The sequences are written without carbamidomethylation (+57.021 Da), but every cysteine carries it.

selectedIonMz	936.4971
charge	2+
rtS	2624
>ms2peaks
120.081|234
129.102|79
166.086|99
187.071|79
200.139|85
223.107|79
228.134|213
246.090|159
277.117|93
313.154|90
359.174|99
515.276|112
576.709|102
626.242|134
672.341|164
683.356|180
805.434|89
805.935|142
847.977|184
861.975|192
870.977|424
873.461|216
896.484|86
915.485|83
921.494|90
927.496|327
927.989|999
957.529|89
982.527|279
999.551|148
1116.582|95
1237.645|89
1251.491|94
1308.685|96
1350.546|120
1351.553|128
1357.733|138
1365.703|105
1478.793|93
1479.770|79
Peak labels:
mz,ion
1116.582,y11
1357.733,y13
246.090,b2
359.174,b3
515.276,b4
999.551,b8
805.434,b15++
861.975,b16++
672.341,y7-NH3
982.527,b8-NH3
1237.645,b11-NH3
1308.685,b12-NH3
1365.703,b13-NH3
683.356,b13-NH3++
1478.793,b14-NH3
927.496,precursor-H2O++
927.989,precursor-NH3++
200.139,IN-CO internal
228.134,IN internal
805.935,b15++ 13C
Peptide call: NMIRQISRPSAAGINLM
Match confidence: 90%
Modifications: none
Theoretical neutral mass: 1870.9870 Da
Bond coverage: 7 of 16
Protein: ATP-dependent RNA helicase A (DHX9, Q08211)
Taxon: Homo sapiens
Stretches of unproven order: N1-M2, Q5-I6, S7-R8, P9-N15

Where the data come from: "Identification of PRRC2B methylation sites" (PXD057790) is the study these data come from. The sample was prepared from Homo sapiens. Sample conditions: strain: HEK 293T; extract: chymotrypsin digest. Protein cleavage by chymotrypsin. Which instrument and fragmentation? Q Exactive and HCD.